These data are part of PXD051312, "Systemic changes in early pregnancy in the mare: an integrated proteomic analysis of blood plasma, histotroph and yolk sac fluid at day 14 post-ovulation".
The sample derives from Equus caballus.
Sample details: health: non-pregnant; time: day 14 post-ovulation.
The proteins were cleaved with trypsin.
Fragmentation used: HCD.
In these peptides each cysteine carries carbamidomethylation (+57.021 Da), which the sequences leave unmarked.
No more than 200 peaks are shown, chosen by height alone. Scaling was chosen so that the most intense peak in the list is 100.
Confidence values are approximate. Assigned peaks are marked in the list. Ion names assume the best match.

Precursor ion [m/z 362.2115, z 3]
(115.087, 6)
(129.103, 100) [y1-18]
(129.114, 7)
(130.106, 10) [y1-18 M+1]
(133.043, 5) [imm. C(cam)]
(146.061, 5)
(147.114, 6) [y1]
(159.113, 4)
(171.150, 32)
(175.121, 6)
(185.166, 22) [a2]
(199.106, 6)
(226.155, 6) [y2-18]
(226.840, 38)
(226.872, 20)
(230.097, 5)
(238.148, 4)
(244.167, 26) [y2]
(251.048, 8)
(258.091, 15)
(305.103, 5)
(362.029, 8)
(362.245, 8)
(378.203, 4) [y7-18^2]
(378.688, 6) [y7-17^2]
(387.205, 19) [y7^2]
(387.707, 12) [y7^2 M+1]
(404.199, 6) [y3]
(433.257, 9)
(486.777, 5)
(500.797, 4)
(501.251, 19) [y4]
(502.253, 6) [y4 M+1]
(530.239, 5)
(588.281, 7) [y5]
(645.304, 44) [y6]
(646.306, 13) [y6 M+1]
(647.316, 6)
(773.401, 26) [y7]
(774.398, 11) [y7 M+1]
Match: IVVKGSPCPK
Posterior probability: 99%
Mods: only the fixed ones
Elemental formula: C48H85N13O13S
Precursor error: +1.5 ppm
Intensity explained: 63%
Bond coverage: 7 of 9
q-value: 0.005
Observed mass: 1083.613 Da
Order not shown by the fragments: I1-V3